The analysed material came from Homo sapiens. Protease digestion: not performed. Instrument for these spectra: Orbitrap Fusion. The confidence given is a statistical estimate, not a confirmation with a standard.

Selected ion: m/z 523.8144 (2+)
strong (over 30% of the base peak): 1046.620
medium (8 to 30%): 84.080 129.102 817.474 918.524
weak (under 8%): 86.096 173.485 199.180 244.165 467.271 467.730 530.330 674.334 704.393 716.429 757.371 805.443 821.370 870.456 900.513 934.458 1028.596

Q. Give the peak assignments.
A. immonium K-17 (84.080); immonium L/I (86.096); y4 (530.330); y6 (716.429); y7 (817.474); y8-18 (900.513); y8 (918.524); p (1046.620)

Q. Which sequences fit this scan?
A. KTTSVLERL
ID confidence: secure, 99%

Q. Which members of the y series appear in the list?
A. y4, y6, y7 and y8.

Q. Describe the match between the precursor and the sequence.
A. m/z calculated: 523.8139. Resulting error: +1.0 ppm.

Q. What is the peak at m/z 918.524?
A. The peak at m/z 918.524 is the ion y8, which here means the last 8 residues (TTSVLERL), charge 1+.

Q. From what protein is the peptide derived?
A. Tetratricopeptide repeat protein 27 (TTC27, Q6P3X3), residues 420 to 428.